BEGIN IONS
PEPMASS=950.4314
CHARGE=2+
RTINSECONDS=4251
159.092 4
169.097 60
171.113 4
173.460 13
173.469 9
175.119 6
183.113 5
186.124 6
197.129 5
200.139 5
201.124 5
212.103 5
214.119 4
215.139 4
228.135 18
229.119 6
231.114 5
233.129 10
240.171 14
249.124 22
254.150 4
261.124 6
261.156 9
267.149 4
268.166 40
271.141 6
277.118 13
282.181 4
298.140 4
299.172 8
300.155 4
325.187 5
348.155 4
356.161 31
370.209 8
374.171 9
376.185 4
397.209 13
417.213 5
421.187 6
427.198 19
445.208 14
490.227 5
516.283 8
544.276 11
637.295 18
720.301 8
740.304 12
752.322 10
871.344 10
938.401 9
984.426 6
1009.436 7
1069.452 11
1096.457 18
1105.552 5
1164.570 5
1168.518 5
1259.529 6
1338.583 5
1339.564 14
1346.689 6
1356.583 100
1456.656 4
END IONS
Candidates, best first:
1. EFPAVPYSAWDFNDNK [99%]
Matched intensity: 64%
Bonds covered: 12 of 15
What each peak is:
imm W	159.092
internal-PA	169.097
internal-AV	171.113
internal-VP	197.129
internal-PY-CO	233.129
a2	249.124
internal-PY	261.124
y2	261.156
internal-PAV	268.166
b2	277.118
internal-PYS	348.155
b3-H2O	356.161
b3	374.171
y3	376.185
a4	417.213
b4-H2O	427.198
b4	445.208
y4	490.227
a5	516.283
b5	544.276
y5	637.295
internal-PYSAWD	720.301
y6	752.322
y7	938.401
y8	1009.436
y10	1259.529
y11-H2O	1338.583
y11-NH3	1339.564
y11	1356.583

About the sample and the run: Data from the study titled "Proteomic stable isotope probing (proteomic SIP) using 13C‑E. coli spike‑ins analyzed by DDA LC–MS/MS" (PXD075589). Enzyme: trypsin. Recorded with HCD fragmentation (instrument: Orbitrap Fusion).